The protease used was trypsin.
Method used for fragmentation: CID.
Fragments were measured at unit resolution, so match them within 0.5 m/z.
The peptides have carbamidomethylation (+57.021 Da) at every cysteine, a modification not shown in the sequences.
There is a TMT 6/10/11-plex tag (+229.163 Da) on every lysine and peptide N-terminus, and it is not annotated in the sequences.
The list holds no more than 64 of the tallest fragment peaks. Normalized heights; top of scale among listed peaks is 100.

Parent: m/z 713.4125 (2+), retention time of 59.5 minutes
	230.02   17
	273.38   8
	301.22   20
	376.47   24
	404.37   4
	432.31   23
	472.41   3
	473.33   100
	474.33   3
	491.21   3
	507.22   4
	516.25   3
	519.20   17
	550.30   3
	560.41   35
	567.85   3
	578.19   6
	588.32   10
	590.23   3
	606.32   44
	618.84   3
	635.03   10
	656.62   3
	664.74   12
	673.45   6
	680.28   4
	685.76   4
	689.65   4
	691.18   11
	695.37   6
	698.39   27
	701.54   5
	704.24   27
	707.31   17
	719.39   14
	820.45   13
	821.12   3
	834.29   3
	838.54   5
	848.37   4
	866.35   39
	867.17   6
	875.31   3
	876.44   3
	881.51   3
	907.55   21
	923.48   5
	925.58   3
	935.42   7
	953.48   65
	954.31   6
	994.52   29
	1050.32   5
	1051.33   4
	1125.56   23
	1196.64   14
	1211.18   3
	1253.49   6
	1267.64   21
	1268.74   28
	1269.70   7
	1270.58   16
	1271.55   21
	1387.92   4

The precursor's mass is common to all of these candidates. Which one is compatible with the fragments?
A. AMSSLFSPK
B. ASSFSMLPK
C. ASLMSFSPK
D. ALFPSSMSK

AMSSLFSPK, labeled A. The number of matched b and y ions is 16 for A, 6 for B, 11 for C and 5 for D.

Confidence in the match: secure, 99%
Fragment matches: 376.47 y1 | 473.33 y2 | 560.41 y3 | 707.31 y4 | 820.45 y5 | 907.55 y6 | 994.52 y7 | 1125.56 y8 | 301.22 b1 | 432.31 b2 | 519.20 b3 | 606.32 b4 | 719.39 b5 | 866.35 b6 | 953.48 b7 | 588.32 b4-H2O | 701.54 b5-H2O | 848.37 b6-H2O | 935.42 b7-H2O | 273.38 a1 | 404.37 a2 | 491.21 a3 | 838.54 a6 | 925.58 a7 | 704.24 prec-H2O²⁺ | 474.33 y2 isotope | 867.17 b6 isotope | 954.31 b7 isotope